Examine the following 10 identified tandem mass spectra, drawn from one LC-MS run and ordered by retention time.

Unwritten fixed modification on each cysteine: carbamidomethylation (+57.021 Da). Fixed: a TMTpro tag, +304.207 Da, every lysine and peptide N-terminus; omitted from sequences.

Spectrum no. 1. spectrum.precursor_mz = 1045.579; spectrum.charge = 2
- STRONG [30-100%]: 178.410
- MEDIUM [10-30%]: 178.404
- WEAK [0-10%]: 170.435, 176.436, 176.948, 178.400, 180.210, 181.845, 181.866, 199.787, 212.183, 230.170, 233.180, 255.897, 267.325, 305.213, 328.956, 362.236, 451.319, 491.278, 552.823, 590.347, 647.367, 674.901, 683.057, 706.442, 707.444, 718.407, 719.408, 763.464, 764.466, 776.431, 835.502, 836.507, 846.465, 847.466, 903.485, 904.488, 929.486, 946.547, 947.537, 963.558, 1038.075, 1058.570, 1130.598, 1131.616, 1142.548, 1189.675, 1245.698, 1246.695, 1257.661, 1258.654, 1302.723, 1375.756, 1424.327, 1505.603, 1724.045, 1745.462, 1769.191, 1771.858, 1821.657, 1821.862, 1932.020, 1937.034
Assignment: GEVGAGAGPGAQAGPSAK, probable
Formula: C77[13C]14H150N22[15N]4O29
Peaks accounted for:
y1	451.32
y4	706.44
y5	763.46
b1	362.24
b2	491.28
b3	590.35
b4	647.37
b5	718.41
b7	846.47
b8	903.49
cleaved tag	305.21

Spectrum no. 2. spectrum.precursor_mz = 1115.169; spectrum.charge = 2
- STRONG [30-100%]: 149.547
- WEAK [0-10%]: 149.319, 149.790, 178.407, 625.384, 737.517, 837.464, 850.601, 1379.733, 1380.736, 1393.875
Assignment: KLPATTATPDSSK, probable
Formula: C80[13C]21H172N18[15N]6O30
Peaks accounted for:
y3	625.38
y5	837.46
y11	1379.73
b1	737.52
b2	850.60
y11 isotope	1380.74

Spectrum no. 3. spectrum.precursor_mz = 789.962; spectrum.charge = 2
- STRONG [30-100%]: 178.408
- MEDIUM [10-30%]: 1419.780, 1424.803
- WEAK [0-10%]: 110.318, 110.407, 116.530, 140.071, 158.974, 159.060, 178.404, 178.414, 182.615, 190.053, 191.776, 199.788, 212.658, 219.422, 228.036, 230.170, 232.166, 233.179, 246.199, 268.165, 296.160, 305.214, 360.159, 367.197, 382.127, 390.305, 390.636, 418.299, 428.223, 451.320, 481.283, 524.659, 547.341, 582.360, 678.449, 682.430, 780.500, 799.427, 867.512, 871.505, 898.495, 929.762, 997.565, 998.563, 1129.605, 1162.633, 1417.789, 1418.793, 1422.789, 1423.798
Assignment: IEHDVVMK, probable
Formula: C58[13C]14H121N13[15N]4O19S
Peaks accounted for:
y1	451.32
y2	582.36
y4	780.50
b1	418.30
b2	547.34
b4	799.43
b5	898.50
b6	997.57
a1	390.31
cleaved tag	305.21

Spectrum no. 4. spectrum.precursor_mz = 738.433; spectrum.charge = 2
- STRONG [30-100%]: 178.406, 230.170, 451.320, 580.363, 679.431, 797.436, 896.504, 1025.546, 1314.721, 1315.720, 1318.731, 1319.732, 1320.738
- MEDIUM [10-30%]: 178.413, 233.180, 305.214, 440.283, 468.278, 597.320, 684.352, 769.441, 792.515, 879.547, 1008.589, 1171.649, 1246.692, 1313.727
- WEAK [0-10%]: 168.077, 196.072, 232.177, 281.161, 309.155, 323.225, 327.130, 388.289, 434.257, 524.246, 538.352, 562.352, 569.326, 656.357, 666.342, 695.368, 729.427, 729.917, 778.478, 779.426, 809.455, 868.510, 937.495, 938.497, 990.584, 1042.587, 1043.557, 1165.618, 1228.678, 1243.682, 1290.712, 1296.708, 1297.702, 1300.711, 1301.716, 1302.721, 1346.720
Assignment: YESLVEK, confident
Formula: C55[13C]14H112N10[15N]4O20
Peaks accounted for:
y1	451.32
y2	580.36
y3	679.43
y4	792.52
y5	879.55
y6	1008.59
b1	468.28
b2	597.32
b3	684.35
b4	797.44
b5	896.50
b6	1025.55
y2-H2O	562.35
y6-H2O	990.58
b3-H2O	666.34
b4-H2O	779.43
a2	569.33
a3	656.36
a4	769.44
a5	868.51
precursor-H2O(2+)	729.43
precursor-NH3(2+)	729.92
cleaved tag	305.21

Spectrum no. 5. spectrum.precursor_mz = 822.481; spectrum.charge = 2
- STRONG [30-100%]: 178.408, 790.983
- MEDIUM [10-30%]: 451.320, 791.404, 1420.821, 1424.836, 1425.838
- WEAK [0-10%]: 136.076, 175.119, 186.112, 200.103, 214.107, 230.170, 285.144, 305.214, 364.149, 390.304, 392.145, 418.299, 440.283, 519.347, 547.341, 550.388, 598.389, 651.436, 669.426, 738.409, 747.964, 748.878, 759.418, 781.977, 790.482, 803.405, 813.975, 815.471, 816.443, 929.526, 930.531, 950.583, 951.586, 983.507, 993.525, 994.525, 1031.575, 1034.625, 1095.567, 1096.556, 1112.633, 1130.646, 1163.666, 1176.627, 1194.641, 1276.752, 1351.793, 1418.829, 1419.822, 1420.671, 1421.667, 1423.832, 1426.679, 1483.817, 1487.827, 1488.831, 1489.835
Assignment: LEM(+15.99)EGITVK, probable
Formula: C60[13C]14H128N12[15N]4O22S
Peaks accounted for:
y1	451.32
y2	550.39
y3	651.44
y6	950.58
b1	418.30
b2	547.34
b6	993.53
b4-CH4SO	759.42
b5-CH4SO	816.44
b6-CH4SO	929.53
a1	390.30
a2	519.35
precursor-CH4SO(2+)	790.48
cleaved tag	305.21
y6 isotope	951.59
b6 isotope	994.53

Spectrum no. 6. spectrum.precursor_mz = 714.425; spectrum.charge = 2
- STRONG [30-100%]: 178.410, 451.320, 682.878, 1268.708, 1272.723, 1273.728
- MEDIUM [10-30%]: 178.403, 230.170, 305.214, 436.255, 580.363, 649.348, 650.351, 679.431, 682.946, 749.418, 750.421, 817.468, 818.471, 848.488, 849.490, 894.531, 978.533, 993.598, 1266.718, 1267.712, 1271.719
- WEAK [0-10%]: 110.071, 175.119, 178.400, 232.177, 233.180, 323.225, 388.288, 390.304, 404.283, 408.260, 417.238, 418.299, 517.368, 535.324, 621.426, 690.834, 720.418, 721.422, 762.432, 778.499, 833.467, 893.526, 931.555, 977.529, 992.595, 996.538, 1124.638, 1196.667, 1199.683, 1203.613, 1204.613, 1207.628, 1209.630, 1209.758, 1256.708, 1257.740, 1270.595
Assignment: MVDVVEK, confident
Formula: C51[13C]14H112N10[15N]4O18S
Peaks accounted for:
y1	451.32
y2	580.36
y3	679.43
y4	778.50
y5	893.53
y6	992.60
b1	436.26
b2	535.32
b3	650.35
b4	749.42
b5	848.49
b6	977.53
a1	408.26
a4	721.42
cleaved tag	305.21

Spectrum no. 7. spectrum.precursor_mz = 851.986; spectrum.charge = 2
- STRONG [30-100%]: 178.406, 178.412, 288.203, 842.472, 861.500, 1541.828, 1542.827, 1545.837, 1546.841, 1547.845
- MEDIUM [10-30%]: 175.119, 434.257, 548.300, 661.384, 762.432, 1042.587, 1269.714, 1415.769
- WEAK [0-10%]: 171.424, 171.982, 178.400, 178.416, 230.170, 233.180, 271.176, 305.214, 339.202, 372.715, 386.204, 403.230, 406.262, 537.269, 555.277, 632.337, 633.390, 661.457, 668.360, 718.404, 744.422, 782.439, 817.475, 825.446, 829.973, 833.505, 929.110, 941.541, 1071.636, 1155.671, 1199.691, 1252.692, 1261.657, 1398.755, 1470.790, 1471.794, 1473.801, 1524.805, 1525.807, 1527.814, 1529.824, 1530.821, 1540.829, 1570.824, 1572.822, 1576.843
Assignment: ENITVPLQTDLR, confident
Formula: C68[13C]7H128N18[15N]2O24
Peaks accounted for:
y1	175.12
y2	288.20
y3	403.23
y5	632.34
y7	842.47
y8	941.54
y9	1042.59
y10	1155.67
y11	1269.71
b1	434.26
b2	548.30
b3	661.38
b4	762.43
b5	861.50
b7	1071.64
b8	1199.69
b10	1415.77
y2-NH3	271.18
y3-NH3	386.20
y7-NH3	825.45
y11-NH3	1252.69
b4-H2O	744.42
b10-NH3	1398.76
a1	406.26
a3	633.39
a5	833.51
internal PLQ	339.20
internal PLQTD	555.28
internal PLQTDL	668.36
cleaved tag	305.21

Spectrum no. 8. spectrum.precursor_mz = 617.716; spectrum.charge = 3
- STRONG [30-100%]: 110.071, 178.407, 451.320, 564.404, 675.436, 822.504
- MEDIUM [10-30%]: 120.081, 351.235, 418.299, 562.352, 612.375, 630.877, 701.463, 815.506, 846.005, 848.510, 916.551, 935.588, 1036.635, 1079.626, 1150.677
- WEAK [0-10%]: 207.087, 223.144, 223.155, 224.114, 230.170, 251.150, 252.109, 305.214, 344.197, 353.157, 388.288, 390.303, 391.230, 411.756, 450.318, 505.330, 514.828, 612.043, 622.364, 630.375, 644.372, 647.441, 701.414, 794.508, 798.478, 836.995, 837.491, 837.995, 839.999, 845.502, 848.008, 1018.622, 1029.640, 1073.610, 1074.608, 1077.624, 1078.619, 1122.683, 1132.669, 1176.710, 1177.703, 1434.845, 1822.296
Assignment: ISGIFLTNHIK, confident
Formula: C74[13C]14H145N17[15N]4O21
Peaks accounted for:
y1	451.32
y2	564.40
y3	701.46
y3(2+)	351.24
y4	815.51
y5	916.55
y6	1029.64
y7	1176.71
b1	418.30
b2	505.33
b3	562.35
b4	675.44
b5	822.50
b6	935.59
b7	1036.64
b8	1150.68
b9(2+)	644.37
y4-NH3	798.48
b7-H2O	1018.62
b8-H2O	1132.67
a1	390.30
a4	647.44
a5	794.51
a8	1122.68
precursor-NH3(3+)	612.04
internal HI-CO	223.16
internal NH-CO	224.11
internal HI	251.15
internal NH	252.11
internal TNH	353.16
imm H	110.07
imm F	120.08
cleaved tag	305.21

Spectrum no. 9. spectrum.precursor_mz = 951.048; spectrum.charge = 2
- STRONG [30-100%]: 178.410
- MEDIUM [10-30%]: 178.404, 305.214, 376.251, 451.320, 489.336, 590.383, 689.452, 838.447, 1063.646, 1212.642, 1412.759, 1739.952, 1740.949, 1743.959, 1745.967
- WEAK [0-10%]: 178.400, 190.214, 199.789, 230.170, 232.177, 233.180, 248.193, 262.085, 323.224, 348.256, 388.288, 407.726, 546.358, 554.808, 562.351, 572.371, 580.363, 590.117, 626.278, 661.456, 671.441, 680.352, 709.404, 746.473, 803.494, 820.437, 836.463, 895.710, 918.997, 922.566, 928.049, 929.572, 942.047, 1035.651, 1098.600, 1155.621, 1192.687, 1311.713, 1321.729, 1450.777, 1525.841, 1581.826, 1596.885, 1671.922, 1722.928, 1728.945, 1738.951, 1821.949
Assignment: ALTVGGFIEEEK, confident
Formula: C74[13C]14H143N15[15N]4O26
Peaks accounted for:
y1	451.32
y2	580.36
y3	709.40
y4	838.45
y6	1098.60
y7	1155.62
y8	1212.64
y9	1311.71
y10	1412.76
y11	1525.84
b1	376.25
b2	489.34
b3	590.38
b4	689.45
b5	746.47
b6	803.49
b8	1063.65
b9	1192.69
b10	1321.73
b11	1450.78
y2-H2O	562.35
y4-H2O	820.44
b3-H2O	572.37
b4-H2O	671.44
a1	348.26
a4	661.46
a8	1035.65
precursor-H2O(2+)	942.05
cleaved tag	305.21

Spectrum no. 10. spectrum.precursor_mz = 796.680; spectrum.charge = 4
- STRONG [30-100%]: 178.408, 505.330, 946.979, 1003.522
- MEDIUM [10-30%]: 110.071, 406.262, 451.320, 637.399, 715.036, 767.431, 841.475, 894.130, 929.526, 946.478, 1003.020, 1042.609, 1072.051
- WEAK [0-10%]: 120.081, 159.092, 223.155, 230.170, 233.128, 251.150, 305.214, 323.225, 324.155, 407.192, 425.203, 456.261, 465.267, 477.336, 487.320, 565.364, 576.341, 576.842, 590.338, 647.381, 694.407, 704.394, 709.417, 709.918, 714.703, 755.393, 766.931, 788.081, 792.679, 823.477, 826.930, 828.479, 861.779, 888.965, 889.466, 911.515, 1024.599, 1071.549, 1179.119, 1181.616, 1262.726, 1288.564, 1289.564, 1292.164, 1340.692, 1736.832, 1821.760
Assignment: TVPPETLHIDEDDRPELVWWK, confident
Formula: C134[13C]14H225N31[15N]4O42
Peaks accounted for:
y1	451.32
y2	637.40
y3	823.48
y8(2+)	709.42
y9(2+)	766.93
y11(2+)	888.97
y12(2+)	946.48
y13(2+)	1003.02
y14(2+)	1071.55
y14(3+)	714.70
b1	406.26
b2	505.33
b5	828.48
b6	929.53
b7	1042.61
b8(2+)	590.34
b10(2+)	704.39
b2-H2O	487.32
b6-H2O	911.52
b7-H2O	1024.60
a2	477.34
internal LH-CO	223.16
internal LH	251.15
internal PPE	324.16
internal PPET	425.20
imm H	110.07
imm W	159.09
cleaved tag	305.21
y14(3+) isotope	715.04
y9(2+) isotope	767.43
y12(2+) isotope	946.98

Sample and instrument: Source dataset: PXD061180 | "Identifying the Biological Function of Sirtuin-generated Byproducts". The specimen is from Homo sapiens. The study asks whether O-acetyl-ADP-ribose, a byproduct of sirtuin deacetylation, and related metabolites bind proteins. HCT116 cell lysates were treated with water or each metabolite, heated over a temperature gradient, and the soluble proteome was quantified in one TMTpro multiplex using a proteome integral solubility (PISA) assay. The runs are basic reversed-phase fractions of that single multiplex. Conditions of this sample: strain: HCT116; material: cell lysate; extract: soluble fraction after 48-58 °C heat gradient; multiplexed treatments: water control, O-acetyl-ADP-ribose, ADP-ribose, nicotinamide, NAD, AMP (1 mM each). The digestion used trypsin. The fragmentation method was HCD, and the measurements were made on Orbitrap Fusion Lumos.